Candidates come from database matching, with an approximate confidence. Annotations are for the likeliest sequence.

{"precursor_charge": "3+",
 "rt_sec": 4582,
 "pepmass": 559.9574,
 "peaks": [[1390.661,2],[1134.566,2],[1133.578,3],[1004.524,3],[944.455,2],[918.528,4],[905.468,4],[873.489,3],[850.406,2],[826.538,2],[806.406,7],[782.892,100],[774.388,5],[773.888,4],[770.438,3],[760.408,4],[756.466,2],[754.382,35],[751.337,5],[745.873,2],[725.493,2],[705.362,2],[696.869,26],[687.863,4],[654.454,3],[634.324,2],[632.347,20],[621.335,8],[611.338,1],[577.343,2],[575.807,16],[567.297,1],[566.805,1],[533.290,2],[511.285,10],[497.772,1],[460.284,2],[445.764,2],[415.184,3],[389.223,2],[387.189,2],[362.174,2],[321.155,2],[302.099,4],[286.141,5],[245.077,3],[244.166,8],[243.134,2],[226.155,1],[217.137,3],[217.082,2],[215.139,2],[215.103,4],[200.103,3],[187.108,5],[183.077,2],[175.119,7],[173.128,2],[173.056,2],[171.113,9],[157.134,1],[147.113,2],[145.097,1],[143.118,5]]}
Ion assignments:
  143.118 a2+
  171.113 b2+
  173.056 int(GD)
  175.119 y1+
  187.108 int(SV)
  215.139 int(EL-CO)
  217.082 int(DE-CO)
  243.134 int(EL)
  245.077 int(DE)
  286.141 b3+
  302.099 int(GDE)
  321.155 y2-NH3+
  387.189 a4+
  389.223 y6++
  415.184 b4+
  445.764 y7++
  511.285 y8++
  566.805 y9-H2O++
  567.297 y9-NH3++
  575.807 y9++
  621.335 y5+
  632.347 y10++
  687.863 y11-H2O++
  696.869 y11++
  745.873 y12-NH3++
  754.382 y12++
  760.408 y6-NH3+
  773.888 y13-H2O++
  774.388 y13-NH3++
  782.892 y13++
  873.489 y7-NH3+
  1133.578 y9-NH3+
Possible peptides:
  LGDELEMIRPSVYR | 0.99
Elemental formula: C73H120N20O23S; Monoisotopic mass: 1676.8556 Da; Mass error: -3.1 ppm; Share of listed intensity explained: 78%; Bond coverage: 10 of 13; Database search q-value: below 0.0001; Source protein: Bcl-2-related ovarian killer protein (BOK, Q9UMX3); Measured neutral mass: 1676.850 Da

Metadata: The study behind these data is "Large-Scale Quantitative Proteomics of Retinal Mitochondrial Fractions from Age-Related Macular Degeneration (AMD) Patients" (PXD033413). The specimen is from Homo sapiens. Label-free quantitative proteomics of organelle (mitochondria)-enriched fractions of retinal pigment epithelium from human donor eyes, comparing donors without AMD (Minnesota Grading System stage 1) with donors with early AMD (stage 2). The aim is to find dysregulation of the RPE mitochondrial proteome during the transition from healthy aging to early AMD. Experimental condition: material: retinal pigment epithelium, organelle-enriched fraction; clinical group: early AMD (Minnesota Grading System stage 2). The sample was digested using trypsin. Acquired on Orbitrap Fusion Lumos.